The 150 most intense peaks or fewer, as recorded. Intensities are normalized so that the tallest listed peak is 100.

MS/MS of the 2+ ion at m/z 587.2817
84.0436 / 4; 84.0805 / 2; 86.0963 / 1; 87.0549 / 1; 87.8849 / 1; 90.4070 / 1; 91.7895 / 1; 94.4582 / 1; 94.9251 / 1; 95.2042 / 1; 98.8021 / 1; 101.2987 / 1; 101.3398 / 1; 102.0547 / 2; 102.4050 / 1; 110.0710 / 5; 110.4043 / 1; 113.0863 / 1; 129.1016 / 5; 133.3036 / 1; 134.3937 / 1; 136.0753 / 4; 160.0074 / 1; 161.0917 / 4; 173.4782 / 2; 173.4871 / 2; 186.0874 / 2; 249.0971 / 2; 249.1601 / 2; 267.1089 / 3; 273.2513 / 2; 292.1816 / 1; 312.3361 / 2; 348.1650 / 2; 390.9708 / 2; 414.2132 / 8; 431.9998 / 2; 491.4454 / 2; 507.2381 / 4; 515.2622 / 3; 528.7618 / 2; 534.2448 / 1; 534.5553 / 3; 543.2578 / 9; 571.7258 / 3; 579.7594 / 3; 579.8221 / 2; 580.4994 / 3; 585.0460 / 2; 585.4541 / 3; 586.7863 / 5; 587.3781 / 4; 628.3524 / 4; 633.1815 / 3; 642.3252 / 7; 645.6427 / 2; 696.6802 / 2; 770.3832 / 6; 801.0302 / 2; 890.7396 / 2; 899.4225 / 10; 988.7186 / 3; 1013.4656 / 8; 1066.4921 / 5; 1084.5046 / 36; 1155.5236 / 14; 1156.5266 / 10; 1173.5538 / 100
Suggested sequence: YIHEVQENAA
Chance of being right: 99%
Competing matches: none close
Formula: C51H76N14O18 | Intensity explained: 65% | Backbone bonds with an ion: 7 of 9 | From protein: Cadherin-11 (CDH11, P55287) | Organism: Homo sapiens
Peak assignments: 84.0436 Imm-E-H2O | 86.0963 Imm-L/I | 87.0549 Imm-N | 102.0547 Imm-E | 110.0710 Imm-H | 136.0753 Imm-Y | 161.0917 y2 | 249.1601 a2 | 414.2132 b3 | 507.2381 b8 2+ | 515.2622 a4 | 534.2448 b9-NH3 2+ | 543.2578 b4 | 642.3252 b5 | 770.3832 b6 | 899.4225 b7 | 1013.4656 b8 | 1066.4921 b9-H2O | 1084.5046 b9 | 1173.5538 precursor

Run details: Species sampled: Homo sapiens. Sample details: run type: fraction series; strain: SK-N-MC expressing HLA-A*02:01; material: cells; health: Ewing sarcoma; treatment: untreated; extract: HLA class I peptides (bb7.2 immunoprecipitation); fraction: 10. Undigested sample; no protease applied. Measurements were performed with Orbitrap Fusion as the instrument.